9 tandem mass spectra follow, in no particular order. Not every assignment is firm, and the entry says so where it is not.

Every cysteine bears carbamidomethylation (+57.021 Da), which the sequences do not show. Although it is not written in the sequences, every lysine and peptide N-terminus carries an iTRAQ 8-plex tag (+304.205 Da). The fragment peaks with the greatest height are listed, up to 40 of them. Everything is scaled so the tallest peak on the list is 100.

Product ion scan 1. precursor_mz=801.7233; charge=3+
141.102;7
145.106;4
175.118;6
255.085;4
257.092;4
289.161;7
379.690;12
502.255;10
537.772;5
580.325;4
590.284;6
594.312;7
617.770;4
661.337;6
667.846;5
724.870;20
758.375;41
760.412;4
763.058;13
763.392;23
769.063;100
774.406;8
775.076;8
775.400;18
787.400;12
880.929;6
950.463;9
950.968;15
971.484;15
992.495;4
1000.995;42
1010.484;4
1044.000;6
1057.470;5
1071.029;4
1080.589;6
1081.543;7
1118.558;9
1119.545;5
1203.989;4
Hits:
1. TAS[Phospho]ADRDALFGGVPAATEGGR, good
2. T[Phospho]ASADRDALFGGVPAATEGGR, speculative
Localization is not certain.
Molecular formula: C91[13C]7H160N30[15N]O37P; Source protein: Gamma-soluble NSF attachment protein (PTTT1_LOCUS22374, A0A8J9TLP1); Taxon: Phaeodactylum tricornutum; Residues whose order the peaks leave open: T1-D5, R6-L9, G11-V13, P14-A15, A16-E18
Fragment annotation for the first candidate:
141.102;7 none
145.106;4 none
175.118;6 y(1)
255.085;4 none
257.092;4 none
289.161;7 y(3)
379.690;12 y(8)++
502.255;10 b(7)-H3PO4++
537.772;5 b(8)-H3PO4++
580.325;4 none
590.284;6 y(6)
594.312;7 b(9)-H3PO4++
617.770;4 none
661.337;6 none
667.846;5 b(10)-H3PO4++
724.870;20 b(12)-H3PO4++
758.375;41 y(8)
760.412;4 none
763.058;13 none
763.392;23 none
769.063;100 parent-H3PO4+++
774.406;8 b(13)-H3PO4++
775.076;8 none
775.400;18 none
787.400;12 y(16)++
880.929;6 none
950.463;9 y(20)-H3PO4++
950.968;15 y(20)-H3PO4++ isotope
971.484;15 y(11)
992.495;4 none
1000.995;42 none
1010.484;4 none
1044.000;6 none
1057.470;5 none
1071.029;4 none
1080.589;6 none
1081.543;7 none
1118.558;9 y(12)
1119.545;5 none
1203.989;4 none

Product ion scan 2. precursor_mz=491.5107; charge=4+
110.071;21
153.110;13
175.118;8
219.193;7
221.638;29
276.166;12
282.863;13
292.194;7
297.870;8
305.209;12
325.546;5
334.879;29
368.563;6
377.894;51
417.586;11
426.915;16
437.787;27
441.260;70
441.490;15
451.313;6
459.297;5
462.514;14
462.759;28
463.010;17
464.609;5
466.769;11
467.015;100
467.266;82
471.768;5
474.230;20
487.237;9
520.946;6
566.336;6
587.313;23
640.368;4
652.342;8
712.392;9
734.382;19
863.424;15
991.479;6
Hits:
1. HKQEFLES[Phospho]TR, good
Molecular formula: C69[13C]14H136N23[15N]2O27P; Source protein: Bestrophin homolog (PHATRDRAFT_50511, B7GEB9); Taxon: Phaeodactylum tricornutum; Residues whose order the peaks leave open: E7-S8
Fragment annotation:
110.071;21 imm(H)
153.110;13 none
175.118;8 y(1)
219.193;7 none
221.638;29 b(1)++
276.166;12 y(2)
282.863;13 none
292.194;7 b(2)+++
297.870;8 none
305.209;12 intact tag
325.546;5 none
334.879;29 b(3)+++
368.563;6 none
377.894;51 b(4)+++
417.586;11 none
426.915;16 b(5)+++
437.787;27 b(2)++
441.260;70 none
441.490;15 none
451.313;6 none
459.297;5 none
462.514;14 none
462.759;28 none
463.010;17 none
464.609;5 b(6)+++
466.769;11 none
467.015;100 parent-H3PO4++++
467.266;82 parent-H3PO4++++ isotope
471.768;5 none
474.230;20 y(4)-H3PO4
487.237;9 none
520.946;6 none
566.336;6 b(4)++
587.313;23 y(5)-H3PO4
640.368;4 none
652.342;8 none
712.392;9 y(9)-H3PO4++
734.382;19 y(6)-H3PO4
863.424;15 y(7)-H3PO4
991.479;6 y(8)-H3PO4

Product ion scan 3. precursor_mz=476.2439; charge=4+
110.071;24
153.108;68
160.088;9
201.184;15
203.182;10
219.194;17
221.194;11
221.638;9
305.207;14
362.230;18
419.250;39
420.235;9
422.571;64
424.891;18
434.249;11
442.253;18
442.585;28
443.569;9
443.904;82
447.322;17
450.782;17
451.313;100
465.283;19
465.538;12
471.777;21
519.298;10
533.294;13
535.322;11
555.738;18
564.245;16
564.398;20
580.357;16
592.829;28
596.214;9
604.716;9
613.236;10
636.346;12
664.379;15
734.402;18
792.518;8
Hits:
1. NNSDS[Phospho]AHDLLK, good
2. NNS[Phospho]DSAHDLLK, speculative
Localization is not certain.
Molecular formula: C63[13C]14H129N22[15N]2O29P; Source protein: Ribosomal protein eL8/eL30/eS12/Gadd45 domain-containing protein (PHATRDRAFT_42840, B7FPR4); Taxon: Phaeodactylum tricornutum; Residues whose order the peaks leave open: S3-A6
Fragment annotation for the first candidate:
110.071;24 imm(H)
153.108;68 none
160.088;9 none
201.184;15 none
203.182;10 none
219.194;17 none
221.194;11 none
221.638;9 none
305.207;14 intact tag
362.230;18 none
419.250;39 b(1)
420.235;9 none
422.571;64 none
424.891;18 none
434.249;11 none
442.253;18 none
442.585;28 none
443.569;9 none
443.904;82 none
447.322;17 none
450.782;17 none
451.313;100 y(1)
465.283;19 y(5)++
465.538;12 none
471.777;21 none
519.298;10 none
533.294;13 b(2)
535.322;11 y(7)-H3PO4++
555.738;18 none
564.245;16 b(8)-H3PO4++
564.398;20 y(2)
580.357;16 none
592.829;28 y(8)-H3PO4++
596.214;9 none
604.716;9 b(8)-NH3++
613.236;10 b(8)++
636.346;12 y(9)-H3PO4++
664.379;15 none
734.402;18 none
792.518;8 y(4)

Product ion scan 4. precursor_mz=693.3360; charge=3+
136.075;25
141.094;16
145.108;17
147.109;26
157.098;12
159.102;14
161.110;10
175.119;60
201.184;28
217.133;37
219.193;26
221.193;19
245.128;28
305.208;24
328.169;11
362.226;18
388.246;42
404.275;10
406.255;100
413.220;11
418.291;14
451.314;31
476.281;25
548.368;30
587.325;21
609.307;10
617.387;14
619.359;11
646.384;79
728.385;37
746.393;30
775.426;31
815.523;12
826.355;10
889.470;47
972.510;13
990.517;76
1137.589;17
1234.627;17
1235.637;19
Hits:
1. TPSSS[Phospho]PFTNEGLSTIR, speculative
2. TPS[Phospho]SSPFTNEGLSTIR, speculative
3. TPSS[Phospho]SPFTNEGLSTIR, speculative
4. T[Phospho]PSSSPFTNEGLSTIR, speculative
Localization is not certain.
Source protein: Tubby-like transcription factor (TLTF1, B7FQT2); Taxon: Phaeodactylum tricornutum
Fragment annotation for the first candidate:
136.075;25 none
141.094;16 none
145.108;17 none
147.109;26 none
157.098;12 none
159.102;14 none
161.110;10 none
175.119;60 y(1)
201.184;28 none
217.133;37 int PF-CO
219.193;26 none
221.193;19 none
245.128;28 int PF
305.208;24 none
328.169;11 none
362.226;18 none
388.246;42 none
404.275;10 none
406.255;100 b(1)
413.220;11 none
418.291;14 none
451.314;31 none
476.281;25 y(4)
548.368;30 none
587.325;21 none
609.307;10 y(11)-NH3++
617.387;14 none
619.359;11 none
646.384;79 y(6)
728.385;37 none
746.393;30 b(5)-H3PO4
775.426;31 y(7)
815.523;12 none
826.355;10 b(5)-H2O
889.470;47 y(8)
972.510;13 y(9)-H2O
990.517;76 y(9)
1137.589;17 y(10)
1234.627;17 y(11)
1235.637;19 y(11) isotope

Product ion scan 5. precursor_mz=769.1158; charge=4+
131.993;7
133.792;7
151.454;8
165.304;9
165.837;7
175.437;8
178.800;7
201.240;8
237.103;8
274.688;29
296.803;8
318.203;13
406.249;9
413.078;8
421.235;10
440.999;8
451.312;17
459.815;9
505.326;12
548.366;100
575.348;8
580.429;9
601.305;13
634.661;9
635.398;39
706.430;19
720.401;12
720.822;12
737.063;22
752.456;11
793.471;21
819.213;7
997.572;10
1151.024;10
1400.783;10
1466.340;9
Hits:
1. TVS[Phospho]PTSGSESGQSATEDAGFSASPK, tentative
2. TVSPTS[Phospho]GSESGQSATEDAGFSASPK, speculative
3. TVSPTSGS[Phospho]ESGQSATEDAGFSASPK, speculative
4. TVSPT[Phospho]SGSESGQSATEDAGFSASPK, speculative
Localization is not certain.
Fragment annotation for the first candidate:
131.993;7 none
133.792;7 none
151.454;8 none
165.304;9 none
165.837;7 none
175.437;8 none
178.800;7 none
201.240;8 none
237.103;8 none
274.688;29 y(2)++
296.803;8 none
318.203;13 y(3)++
406.249;9 none
413.078;8 none
421.235;10 none
440.999;8 none
451.312;17 y(1)
459.815;9 none
505.326;12 b(2)
548.366;100 y(2)
575.348;8 none
580.429;9 none
601.305;13 none
634.661;9 none
635.398;39 y(3)
706.430;19 y(4)
720.401;12 none
720.822;12 none
737.063;22 none
752.456;11 none
793.471;21 y(5)
819.213;7 none
997.572;10 y(7)
1151.024;10 none
1400.783;10 none
1466.340;9 none

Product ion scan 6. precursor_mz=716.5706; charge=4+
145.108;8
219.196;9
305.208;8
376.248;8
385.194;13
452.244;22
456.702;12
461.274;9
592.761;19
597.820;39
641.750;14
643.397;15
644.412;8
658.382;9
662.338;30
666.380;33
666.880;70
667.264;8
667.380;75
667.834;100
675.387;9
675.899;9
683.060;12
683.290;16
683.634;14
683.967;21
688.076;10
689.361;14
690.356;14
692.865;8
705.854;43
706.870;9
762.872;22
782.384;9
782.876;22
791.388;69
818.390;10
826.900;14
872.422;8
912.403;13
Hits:
1. M[Oxidation]ES[Phospho]FDSNAGNSEGTDANEKR, good
Molecular formula: C98[13C]14H180N33[15N]2O48PS; Source protein: Saccharopine dehydrogenase NADP binding domain-containing protein (PHATRDRAFT_41409, B7GE54); Taxon: Phaeodactylum tricornutum; Residues whose order the peaks leave open: E2-N7, G13-D15, A16-R20
Fragment annotation:
145.108;8 none
219.196;9 none
305.208;8 intact tag
376.248;8 none
385.194;13 none
452.244;22 b(1)
456.702;12 none
461.274;9 y(5)++
592.761;19 none
597.820;39 y(8)++
641.750;14 none
643.397;15 none
644.412;8 none
658.382;9 none
662.338;30 y(9)++
666.380;33 none
666.880;70 none
667.264;8 none
667.380;75 none
667.834;100 none
675.387;9 none
675.899;9 none
683.060;12 none
683.290;16 none
683.634;14 none
683.967;21 none
688.076;10 none
689.361;14 none
690.356;14 none
692.865;8 none
705.854;43 y(10)++
706.870;9 none
762.872;22 y(11)++
782.384;9 y(12)-H2O++
782.876;22 y(12)-NH3++
791.388;69 y(12)++
818.390;10 y(13)-NH3++
826.900;14 y(13)++
872.422;8 none
912.403;13 b(5)-H3PO4

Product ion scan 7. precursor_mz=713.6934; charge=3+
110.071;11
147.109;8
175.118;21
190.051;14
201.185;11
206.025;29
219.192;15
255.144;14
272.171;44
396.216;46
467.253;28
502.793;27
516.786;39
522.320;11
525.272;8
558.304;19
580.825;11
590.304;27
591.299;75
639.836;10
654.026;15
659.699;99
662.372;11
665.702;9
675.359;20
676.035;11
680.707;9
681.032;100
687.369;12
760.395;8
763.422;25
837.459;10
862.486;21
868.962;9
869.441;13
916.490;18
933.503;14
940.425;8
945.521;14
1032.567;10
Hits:
1. SGRADAAVM[Oxidation]VTAS[Phospho]HLPR, good
Molecular formula: C79[13C]7H148N28[15N]O30PS; Source protein: Phosphomannomutase (PTTT1_LOCUS23177, A0A8J9S734); Taxon: Phaeodactylum tricornutum; Residues whose order the peaks leave open: S1-D5, T11-L15
Fragment annotation:
110.071;11 imm(H)
147.109;8 none
175.118;21 y(1)
190.051;14 none
201.185;11 none
206.025;29 none
219.192;15 none
255.144;14 y(2)-NH3
272.171;44 y(2)
396.216;46 b(5)++
467.253;28 b(7)++
502.793;27 none
516.786;39 b(8)++
522.320;11 none
525.272;8 none
558.304;19 none
580.825;11 none
590.304;27 b(9)++
591.299;75 none
639.836;10 b(10)++
654.026;15 none
659.699;99 none
662.372;11 y(6)-H3PO4
665.702;9 none
675.359;20 none
676.035;11 none
680.707;9 none
681.032;100 parent-H3PO4+++
687.369;12 none
760.395;8 b(13)-H3PO4++
763.422;25 y(7)-H3PO4
837.459;10 none
862.486;21 y(8)-H3PO4
868.962;9 none
869.441;13 none
916.490;18 none
933.503;14 b(7)
940.425;8 none
945.521;14 none
1032.567;10 b(8)

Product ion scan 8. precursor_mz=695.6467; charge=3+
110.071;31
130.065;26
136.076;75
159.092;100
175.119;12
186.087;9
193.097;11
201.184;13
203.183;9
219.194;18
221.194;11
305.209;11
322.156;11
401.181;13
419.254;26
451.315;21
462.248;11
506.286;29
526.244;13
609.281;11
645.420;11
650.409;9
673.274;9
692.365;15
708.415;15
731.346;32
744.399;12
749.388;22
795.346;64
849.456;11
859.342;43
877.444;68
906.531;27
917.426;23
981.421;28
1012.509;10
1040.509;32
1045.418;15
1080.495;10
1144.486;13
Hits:
1. NSWGQYWGEM[Oxidation]GFM[Oxidation]R, firm
Molecular formula: C86[13C]7H129N24[15N]O26S2; Source protein: Peptidase C1A papain C-terminal domain-containing protein (PTTT1_LOCUS28111, A0A8J9X7V7); Taxon: Phaeodactylum tricornutum; Residues whose order the peaks leave open: G8-E9, G11-F12
Fragment annotation:
110.071;31 none
130.065;26 none
136.076;75 imm(Y)
159.092;100 imm(W)
175.119;12 y(1)
186.087;9 int GQ
193.097;11 none
201.184;13 none
203.183;9 none
219.194;18 none
221.194;11 none
305.209;11 none
322.156;11 y(2)
401.181;13 none
419.254;26 b(1)
451.315;21 none
462.248;11 y(4)-CH4SO
506.286;29 b(2)
526.244;13 y(4)
609.281;11 y(5)-CH4SO
645.420;11 none
650.409;9 none
673.274;9 y(5)
692.365;15 b(3)
708.415;15 none
731.346;32 none
744.399;12 none
749.388;22 b(4)
795.346;64 y(7)-CH4SO
849.456;11 a(5)
859.342;43 y(7)
877.444;68 b(5)
906.531;27 none
917.426;23 none
981.421;28 y(8)-CH4SO
1012.509;10 a(6)
1040.509;32 b(6)
1045.418;15 y(8)
1080.495;10 none
1144.486;13 y(9)-CH4SO

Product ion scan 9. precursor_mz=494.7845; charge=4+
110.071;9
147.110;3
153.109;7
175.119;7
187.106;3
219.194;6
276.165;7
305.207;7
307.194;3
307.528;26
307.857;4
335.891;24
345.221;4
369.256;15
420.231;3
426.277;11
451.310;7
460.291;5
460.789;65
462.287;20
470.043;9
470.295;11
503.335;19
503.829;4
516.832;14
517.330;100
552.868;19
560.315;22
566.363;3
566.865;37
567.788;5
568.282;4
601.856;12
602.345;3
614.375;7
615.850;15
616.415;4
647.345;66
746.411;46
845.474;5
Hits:
1. KNS[Phospho]LVVSGNLTR, firm
Molecular formula: C68[13C]14H147N24[15N]2O27P; Source protein: F-box domain-containing protein (PTTT1_LOCUS9261, A0A8J9S1Q0); Taxon: Phaeodactylum tricornutum; Residues whose order the peaks leave open: S3-L4, G8-L10
Fragment annotation:
110.071;9 none
147.110;3 none
153.109;7 none
175.119;7 y(1)
187.106;3 int VS
219.194;6 none
276.165;7 y(2)
305.207;7 none
307.194;3 none
307.528;26 none
307.857;4 none
335.891;24 none
345.221;4 none
369.256;15 b(1)++
420.231;3 none
426.277;11 b(2)++
451.310;7 none
460.291;5 none
460.789;65 b(3)-H3PO4++
462.287;20 none
470.043;9 none
470.295;11 parent-H3PO4++++
503.335;19 none
503.829;4 none
516.832;14 none
517.330;100 b(4)-H3PO4++
552.868;19 none
560.315;22 y(5)
566.363;3 none
566.865;37 b(5)-H3PO4++
567.788;5 none
568.282;4 none
601.856;12 none
602.345;3 none
614.375;7 none
615.850;15 b(5)++
616.415;4 b(6)-H3PO4++
647.345;66 y(6)
746.411;46 y(7)
845.474;5 y(8)

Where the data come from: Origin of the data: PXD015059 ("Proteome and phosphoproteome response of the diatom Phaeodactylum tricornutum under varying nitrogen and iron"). The sample was obtained from Phaeodactylum tricornutum. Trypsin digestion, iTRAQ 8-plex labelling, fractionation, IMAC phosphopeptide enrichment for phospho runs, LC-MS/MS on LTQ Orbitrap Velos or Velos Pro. Peptides were produced with trypsin as the protease. MS instrument: LTQ Orbitrap Velos.